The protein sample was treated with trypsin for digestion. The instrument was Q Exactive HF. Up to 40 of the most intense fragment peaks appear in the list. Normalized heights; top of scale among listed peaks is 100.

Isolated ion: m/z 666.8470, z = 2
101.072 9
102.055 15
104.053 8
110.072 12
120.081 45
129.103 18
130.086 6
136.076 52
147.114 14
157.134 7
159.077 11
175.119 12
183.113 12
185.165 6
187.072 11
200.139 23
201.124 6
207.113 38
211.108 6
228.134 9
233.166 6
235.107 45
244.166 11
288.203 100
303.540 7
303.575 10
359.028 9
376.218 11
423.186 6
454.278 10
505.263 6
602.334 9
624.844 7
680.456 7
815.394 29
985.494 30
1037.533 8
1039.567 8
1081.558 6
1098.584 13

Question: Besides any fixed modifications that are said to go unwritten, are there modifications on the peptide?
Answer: No modifications to list.

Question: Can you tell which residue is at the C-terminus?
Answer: The residue is lysine (K).

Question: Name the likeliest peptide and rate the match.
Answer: YALGLFYEAGTK
Assignment confidence: confident, 99%

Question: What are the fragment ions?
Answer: imm E at 102.055, imm F at 120.081, y1-H2O+ at 129.103, y1-NH3+ at 130.086, imm Y at 136.076, y1+ at 147.114, int. GT at 159.077, a2+ at 207.113, b2+ at 235.107, y4+ at 376.218, y5+ at 505.263, y7+ at 815.394, y9+ at 985.494, y10-NH3+ at 1081.558, y10+ at 1098.584

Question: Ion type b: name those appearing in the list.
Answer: b2.

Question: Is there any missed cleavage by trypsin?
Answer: None.

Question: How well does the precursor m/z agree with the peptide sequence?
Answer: Error in ppm: +2.5 (calculated m/z 666.8454).